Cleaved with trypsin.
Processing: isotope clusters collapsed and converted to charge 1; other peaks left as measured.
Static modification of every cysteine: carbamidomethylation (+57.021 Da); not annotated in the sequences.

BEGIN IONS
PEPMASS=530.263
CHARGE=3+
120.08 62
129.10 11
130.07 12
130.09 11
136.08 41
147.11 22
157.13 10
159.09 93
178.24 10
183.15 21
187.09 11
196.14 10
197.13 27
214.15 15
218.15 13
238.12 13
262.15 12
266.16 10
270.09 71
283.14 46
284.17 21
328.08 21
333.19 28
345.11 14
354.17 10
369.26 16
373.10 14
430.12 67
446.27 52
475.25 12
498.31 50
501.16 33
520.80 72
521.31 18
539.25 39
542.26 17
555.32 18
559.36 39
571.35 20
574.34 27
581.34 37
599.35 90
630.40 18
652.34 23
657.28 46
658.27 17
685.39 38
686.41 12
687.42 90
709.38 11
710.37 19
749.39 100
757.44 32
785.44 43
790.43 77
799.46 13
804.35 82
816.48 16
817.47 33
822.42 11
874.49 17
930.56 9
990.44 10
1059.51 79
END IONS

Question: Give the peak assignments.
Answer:
b2-NH3(2+): 120.08
y1-H2O: 129.10
y1-NH3: 130.09
y1: 147.11
imm(W): 159.09
y2-H2O: 266.16
y2: 284.17
b3: 369.26
b4: 498.31
y4: 542.26
a5: 571.35
b5-H2O: 581.34
b5: 599.35
y5: 657.28
a6: 757.44
b6: 785.44
y6: 804.35
y7: 990.44

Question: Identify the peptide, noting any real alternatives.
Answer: RVIETWFDEEHK [0.99]

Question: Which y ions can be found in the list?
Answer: y1, y2, y4, y5, y6 and y7.

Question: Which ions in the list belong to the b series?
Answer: b3, b4, b5 and b6.

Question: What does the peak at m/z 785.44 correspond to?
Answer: The peak at m/z 785.44 belongs to b6, i.e. the first 6 residues (RVIETW), charge 1+.